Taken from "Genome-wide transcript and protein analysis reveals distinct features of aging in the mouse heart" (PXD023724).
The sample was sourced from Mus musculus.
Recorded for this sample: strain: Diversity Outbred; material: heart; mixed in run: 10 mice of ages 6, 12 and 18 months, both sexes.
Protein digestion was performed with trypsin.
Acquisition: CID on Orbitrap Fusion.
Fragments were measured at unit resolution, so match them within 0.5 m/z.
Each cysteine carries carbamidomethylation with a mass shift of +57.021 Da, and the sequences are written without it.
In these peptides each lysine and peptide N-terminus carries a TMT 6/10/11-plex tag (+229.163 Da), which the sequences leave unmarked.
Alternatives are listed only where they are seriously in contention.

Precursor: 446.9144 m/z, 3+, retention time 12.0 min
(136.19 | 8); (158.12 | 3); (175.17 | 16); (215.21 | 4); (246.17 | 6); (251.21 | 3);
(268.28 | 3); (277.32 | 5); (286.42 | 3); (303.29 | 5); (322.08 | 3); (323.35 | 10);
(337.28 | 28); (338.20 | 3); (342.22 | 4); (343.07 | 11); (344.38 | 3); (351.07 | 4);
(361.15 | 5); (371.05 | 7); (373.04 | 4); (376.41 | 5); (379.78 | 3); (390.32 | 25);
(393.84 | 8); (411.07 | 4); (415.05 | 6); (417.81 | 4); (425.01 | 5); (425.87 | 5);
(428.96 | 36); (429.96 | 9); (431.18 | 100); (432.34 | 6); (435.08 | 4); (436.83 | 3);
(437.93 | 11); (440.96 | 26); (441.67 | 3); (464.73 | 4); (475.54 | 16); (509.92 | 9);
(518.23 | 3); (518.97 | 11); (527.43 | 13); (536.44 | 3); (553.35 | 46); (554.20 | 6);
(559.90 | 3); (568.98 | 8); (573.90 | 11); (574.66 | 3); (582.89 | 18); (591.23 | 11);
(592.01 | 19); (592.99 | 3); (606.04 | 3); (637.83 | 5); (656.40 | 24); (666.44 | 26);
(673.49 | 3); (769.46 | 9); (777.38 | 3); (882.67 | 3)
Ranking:
#1 RASEIYSQR [confident, 99%]
Formula: C54[13C]4H96N17[15N]O18
Monoisotopic mass: 1337.7255 Da
Matched intensity: 42%
Source protein: Nebulette (Nebl, B7ZCI2)
Observed mass: 1337.721 Da
Peaks accounted for: y4 (553.35) | b4²⁺ (337.28) | y5 (666.44) | parent-H2O³⁺ (440.96) | y3 (390.32) | b8²⁺ (582.89) | y1 (175.17) | b6²⁺ (475.54) | b3-NH3 (527.43) | b7²⁺ (518.97) | b8-H2O²⁺ (573.90) | b7-H2O²⁺ (509.92) | Imm-Y (136.19) | b5²⁺ (393.84) | y4 iso1 (554.20) | y2 (303.29) | y4²⁺ (277.32) | b4 (673.49)